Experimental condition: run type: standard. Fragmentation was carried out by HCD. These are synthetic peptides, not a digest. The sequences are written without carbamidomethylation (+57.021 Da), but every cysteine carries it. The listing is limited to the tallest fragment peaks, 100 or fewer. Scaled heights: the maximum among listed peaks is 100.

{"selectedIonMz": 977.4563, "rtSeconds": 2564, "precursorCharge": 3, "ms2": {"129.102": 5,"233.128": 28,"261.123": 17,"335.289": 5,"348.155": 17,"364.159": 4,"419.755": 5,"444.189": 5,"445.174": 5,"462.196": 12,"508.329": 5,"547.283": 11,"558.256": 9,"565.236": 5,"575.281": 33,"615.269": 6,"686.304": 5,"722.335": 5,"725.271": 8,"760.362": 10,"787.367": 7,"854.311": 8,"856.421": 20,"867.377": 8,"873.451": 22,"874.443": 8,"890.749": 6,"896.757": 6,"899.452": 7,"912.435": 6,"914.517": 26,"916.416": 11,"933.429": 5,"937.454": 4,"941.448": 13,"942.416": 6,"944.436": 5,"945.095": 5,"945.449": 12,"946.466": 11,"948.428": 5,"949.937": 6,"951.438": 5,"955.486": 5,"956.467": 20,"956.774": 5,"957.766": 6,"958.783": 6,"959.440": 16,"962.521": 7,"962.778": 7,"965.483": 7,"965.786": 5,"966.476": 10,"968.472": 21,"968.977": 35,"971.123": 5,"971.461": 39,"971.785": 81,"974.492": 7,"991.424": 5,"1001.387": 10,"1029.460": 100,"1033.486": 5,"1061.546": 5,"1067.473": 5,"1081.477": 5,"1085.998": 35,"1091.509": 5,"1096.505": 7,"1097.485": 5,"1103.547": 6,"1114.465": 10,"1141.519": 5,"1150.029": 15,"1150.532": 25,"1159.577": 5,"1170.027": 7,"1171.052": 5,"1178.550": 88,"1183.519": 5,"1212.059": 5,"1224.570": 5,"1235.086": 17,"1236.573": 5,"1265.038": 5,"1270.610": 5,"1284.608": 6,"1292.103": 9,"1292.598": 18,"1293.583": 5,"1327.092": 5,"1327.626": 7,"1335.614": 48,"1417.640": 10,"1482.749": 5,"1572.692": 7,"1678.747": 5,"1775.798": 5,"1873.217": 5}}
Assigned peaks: y17++ = 1029.460, y20++ = 1178.550, prec-NH3+++ = 971.785, y23++ = 1335.614, prec-H2O+++ = 971.461, y18++ = 1085.998, b5+ = 575.281, a2+ = 233.128, y19++ isotope = 1150.532, b8+ = 873.451, b8-NH3+ = 856.421, y22++ isotope = 1292.598, b3+ = 348.155, y21++ = 1235.086, b2+ = 261.123, y19++ = 1150.029, b4+ = 462.196, a5+ = 547.283, y15++ = 916.416, b7+ = 760.362, y9+ = 1114.465, y8+ = 1001.387, b5-NH3+ = 558.256, y22++ = 1292.103, y7+ = 854.311, y6+ = 725.271, y13+ = 1572.692, y20-NH3++ = 1170.027, b17++ = 965.483, b19++ = 1103.547, y23+++ = 890.749, b6-NH3+ = 615.269, y1-H2O+ = 129.102, y19-NH3++ = 1141.519, y23-NH3++ = 1327.092, b4-NH3+ = 445.174, y5+ = 565.236, y10-H2O+ = 1224.570, b4-H2O+ = 444.189, y3+ = 364.159
Sequences that fit:
1) PYSNLGQLPEVCTTQKLFECSNCGK	0.99
Mods: only the fixed ones | Theoretical neutral mass: 2929.3409 Da | Error: +2.1 ppm | Intensity explained: 63% | Precursor neutral mass: 2929.347 Da | Order not fixed by the main ion series: P1-Y2, P9-E10, V11-C12, T13-K16, S21-N22, C23-K25